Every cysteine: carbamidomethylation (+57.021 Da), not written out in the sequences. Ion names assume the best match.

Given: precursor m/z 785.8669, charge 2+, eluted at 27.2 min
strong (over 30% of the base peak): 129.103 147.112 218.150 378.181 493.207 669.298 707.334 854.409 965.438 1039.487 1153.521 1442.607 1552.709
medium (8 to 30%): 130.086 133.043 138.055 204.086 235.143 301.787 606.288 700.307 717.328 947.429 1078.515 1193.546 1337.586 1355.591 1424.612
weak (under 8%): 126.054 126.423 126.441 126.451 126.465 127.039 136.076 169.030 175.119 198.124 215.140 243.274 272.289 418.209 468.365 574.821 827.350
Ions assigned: 129.103 y1-H2O, 130.086 y1-NH3, 133.043 immonium C(cam), 147.112 y1, 198.124 b2-H2O, 218.150 y2, 378.181 y3, 418.209 b3, 493.207 y4, 606.288 y5, 669.298 y11-H2O^2+, 700.307 b6-NH3, 707.334 y6, 717.328 b6, 854.409 y7, 947.429 b8-H2O, 965.438 b8, 1039.487 y9, 1078.515 b9, 1153.521 y10, 1193.546 b10, 1337.586 y11-H2O, 1355.591 y11, 1424.612 b12, 1442.607 y12
Match: KSW[+15.9949]NGQFTIDCAK
Estimated probability: 90%
Also possible: none close
Elemental formula: C68H103N19O22S; Matched intensity: 79%; Bond coverage: 11 of 12; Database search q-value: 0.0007; From protein: Peptidase A1 domain-containing protein (SMACR_03712, A0A8S8ZYK3); Location: 308-320; Taxon: Sordaria macrospora; Order taken from the database: G5-Q6

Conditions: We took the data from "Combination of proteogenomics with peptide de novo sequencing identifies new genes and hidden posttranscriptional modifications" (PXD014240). The sample comes from Sordaria macrospora. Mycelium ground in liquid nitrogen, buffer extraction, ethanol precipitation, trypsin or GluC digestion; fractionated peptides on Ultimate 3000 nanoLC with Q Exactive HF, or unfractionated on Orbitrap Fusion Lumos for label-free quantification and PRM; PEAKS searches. Experimental condition: strain: R19027 (wild type); genotype: wild type; genome: PRJNA391581; material: mycelium; time: 7 days; medium: BMM liquid medium; method: trypsin digestion, pH 8. Protein digestion was performed with trypsin.